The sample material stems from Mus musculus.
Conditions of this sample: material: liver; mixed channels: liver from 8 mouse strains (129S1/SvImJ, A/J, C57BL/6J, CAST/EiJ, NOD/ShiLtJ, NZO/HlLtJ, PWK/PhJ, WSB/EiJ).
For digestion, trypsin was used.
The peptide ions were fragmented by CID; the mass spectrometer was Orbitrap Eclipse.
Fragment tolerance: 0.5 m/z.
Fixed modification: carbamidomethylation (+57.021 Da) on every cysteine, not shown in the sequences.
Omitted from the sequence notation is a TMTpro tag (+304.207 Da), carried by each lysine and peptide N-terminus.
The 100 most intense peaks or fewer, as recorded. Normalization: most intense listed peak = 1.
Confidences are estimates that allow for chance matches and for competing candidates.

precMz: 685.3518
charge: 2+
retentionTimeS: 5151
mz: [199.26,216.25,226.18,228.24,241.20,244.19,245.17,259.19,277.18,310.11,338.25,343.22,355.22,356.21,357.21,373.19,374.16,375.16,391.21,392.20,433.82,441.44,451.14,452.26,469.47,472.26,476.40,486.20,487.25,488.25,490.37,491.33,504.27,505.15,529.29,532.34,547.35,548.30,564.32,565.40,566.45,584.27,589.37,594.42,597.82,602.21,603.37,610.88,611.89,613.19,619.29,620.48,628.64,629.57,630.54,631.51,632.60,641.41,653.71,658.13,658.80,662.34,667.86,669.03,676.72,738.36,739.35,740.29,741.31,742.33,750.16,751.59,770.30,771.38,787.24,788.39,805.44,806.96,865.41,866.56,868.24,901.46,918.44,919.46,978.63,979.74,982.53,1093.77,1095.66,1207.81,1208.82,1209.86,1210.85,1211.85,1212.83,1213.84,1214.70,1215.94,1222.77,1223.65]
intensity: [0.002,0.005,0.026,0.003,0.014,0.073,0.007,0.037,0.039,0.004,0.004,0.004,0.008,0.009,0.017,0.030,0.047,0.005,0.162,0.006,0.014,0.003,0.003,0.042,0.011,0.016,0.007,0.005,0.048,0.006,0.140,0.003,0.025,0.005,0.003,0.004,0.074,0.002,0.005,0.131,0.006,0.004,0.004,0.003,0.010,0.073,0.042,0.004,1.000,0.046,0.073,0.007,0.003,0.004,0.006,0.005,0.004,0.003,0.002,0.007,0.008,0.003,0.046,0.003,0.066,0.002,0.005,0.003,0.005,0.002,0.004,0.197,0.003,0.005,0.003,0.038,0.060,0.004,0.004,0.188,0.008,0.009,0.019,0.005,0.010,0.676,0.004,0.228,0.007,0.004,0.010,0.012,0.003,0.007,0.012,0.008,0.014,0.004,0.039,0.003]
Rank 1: FIWDINEE - 99%
Molecular formula: C58[13C]7H93N11[15N]2O19; Monoisotopic mass: 1368.6886 Da; Mass error: +0.3 ppm; Intensity explained: 55%; Protein's organism: Mus musculus; Measured neutral mass: 1368.689 Da; Stretches of unproven order: none
Ions assigned:
277.18	y2
391.21	y3
504.27	y4
619.29	y5
805.44	y6
452.26	b1
565.40	b2
751.59	b3
866.56	b4
979.74	b5
1093.77	b6
1222.77	b7
259.19	y2-H2O
373.19	y3-H2O
374.16	y3-NH3
487.25	y4-NH3
602.21	y5-NH3
788.39	y6-NH3
547.35	b2-H2O
375.16	y3-NH3 13C
392.20	y3 13C
488.25	y4-NH3 13C
505.15	y4 13C
548.30	b2-H2O 13C
566.45	b2 13C
620.48	y5 13C
1223.65	b7 13C